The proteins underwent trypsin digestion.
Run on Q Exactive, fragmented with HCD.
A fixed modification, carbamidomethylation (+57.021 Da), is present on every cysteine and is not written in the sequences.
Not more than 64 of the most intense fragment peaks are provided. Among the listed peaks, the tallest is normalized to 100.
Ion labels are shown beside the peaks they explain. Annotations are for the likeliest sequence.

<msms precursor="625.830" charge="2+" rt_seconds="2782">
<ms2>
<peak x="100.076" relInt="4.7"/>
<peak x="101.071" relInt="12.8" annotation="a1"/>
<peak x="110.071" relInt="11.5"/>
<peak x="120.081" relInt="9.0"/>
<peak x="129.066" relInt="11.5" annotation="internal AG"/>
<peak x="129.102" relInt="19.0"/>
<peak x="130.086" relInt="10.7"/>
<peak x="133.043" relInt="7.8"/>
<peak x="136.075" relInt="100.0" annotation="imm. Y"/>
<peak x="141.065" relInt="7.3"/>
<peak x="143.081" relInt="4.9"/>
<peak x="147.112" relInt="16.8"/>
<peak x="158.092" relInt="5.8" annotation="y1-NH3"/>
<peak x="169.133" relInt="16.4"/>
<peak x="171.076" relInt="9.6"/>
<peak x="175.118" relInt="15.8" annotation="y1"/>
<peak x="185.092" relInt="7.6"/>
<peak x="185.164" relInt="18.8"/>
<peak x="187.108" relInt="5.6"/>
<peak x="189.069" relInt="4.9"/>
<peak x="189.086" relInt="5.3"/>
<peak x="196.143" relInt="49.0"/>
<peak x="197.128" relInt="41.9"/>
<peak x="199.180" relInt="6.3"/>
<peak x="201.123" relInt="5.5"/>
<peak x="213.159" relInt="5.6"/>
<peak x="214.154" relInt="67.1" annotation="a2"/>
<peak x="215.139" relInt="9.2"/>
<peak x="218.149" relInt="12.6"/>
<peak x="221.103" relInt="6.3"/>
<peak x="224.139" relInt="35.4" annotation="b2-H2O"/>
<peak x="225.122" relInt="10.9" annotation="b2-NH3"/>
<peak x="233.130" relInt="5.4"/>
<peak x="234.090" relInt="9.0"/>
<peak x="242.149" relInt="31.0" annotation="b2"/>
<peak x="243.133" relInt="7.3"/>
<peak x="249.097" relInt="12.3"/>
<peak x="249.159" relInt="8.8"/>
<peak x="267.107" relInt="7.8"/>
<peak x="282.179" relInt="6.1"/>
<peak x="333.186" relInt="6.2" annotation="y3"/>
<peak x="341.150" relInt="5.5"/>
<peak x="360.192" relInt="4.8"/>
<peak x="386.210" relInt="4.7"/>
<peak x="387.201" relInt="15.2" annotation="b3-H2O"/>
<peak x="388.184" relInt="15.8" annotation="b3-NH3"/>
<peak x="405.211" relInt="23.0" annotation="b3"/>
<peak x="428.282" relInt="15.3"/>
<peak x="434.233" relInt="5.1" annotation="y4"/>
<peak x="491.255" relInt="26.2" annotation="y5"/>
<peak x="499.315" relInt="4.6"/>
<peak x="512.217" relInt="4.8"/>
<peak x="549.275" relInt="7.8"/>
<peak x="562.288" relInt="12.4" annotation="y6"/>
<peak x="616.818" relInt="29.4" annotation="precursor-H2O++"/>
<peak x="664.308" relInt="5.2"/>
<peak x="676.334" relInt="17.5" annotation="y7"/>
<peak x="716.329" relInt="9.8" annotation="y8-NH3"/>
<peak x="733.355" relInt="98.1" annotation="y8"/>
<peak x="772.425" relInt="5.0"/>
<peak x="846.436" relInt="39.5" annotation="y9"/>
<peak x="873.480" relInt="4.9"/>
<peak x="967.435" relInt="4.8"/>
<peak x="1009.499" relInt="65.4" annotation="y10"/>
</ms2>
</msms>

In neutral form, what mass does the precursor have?
That works out to 1249.645 Da: (m/z − 1.00728) × 2.

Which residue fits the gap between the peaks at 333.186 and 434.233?
The gap comes to 101.047. The residue that fits is threonine (T), residue mass 101.048.

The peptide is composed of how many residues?
12 residues.

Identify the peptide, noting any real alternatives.
QLYLGNAGTASR, 0.99

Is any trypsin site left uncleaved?
Zero missed sites.